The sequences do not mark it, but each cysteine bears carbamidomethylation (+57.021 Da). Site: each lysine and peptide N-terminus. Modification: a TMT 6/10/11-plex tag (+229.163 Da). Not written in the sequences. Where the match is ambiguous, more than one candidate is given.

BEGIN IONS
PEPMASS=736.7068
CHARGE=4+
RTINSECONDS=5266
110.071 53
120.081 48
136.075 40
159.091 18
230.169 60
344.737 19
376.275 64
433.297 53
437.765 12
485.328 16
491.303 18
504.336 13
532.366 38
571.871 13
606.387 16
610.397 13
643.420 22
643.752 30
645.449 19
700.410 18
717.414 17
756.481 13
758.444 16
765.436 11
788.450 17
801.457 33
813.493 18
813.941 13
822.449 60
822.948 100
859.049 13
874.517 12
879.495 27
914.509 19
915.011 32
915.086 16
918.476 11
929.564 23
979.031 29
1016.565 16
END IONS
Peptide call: ALAMTALDVIFKPALLEGVRK 0.90
Mods: only the fixed ones
Elemental formula: C128[13C]12H238N29[15N]3O33S
Calculated monoisotopic mass: 2942.7963 Da
Precursor error: +0.6 ppm
Matched intensity: 33%
Backbone bonds with an ion: 8 of 20
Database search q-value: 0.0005
Protein's organism: Mus musculus
Residues whose order the peaks leave open: A1-A3, M4-T5, L7-D8, I10-K12, P13-E17, G18-R20
Fragment assignments:
376.275  y1
344.737  y4++
606.387  y9++
915.086  y12++
610.397  y12+++
643.420  y13+++
485.328  b3
717.414  b5
788.450  b6
1016.565  b8
120.081  Imm-F
230.169  intact tag
643.752  y13+++ isotope

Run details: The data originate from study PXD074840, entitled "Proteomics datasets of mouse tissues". The biological material was derived from Mus musculus. Digest: trypsin. The spectra come from Orbitrap Exploris 240, and fragmentation was by HCD.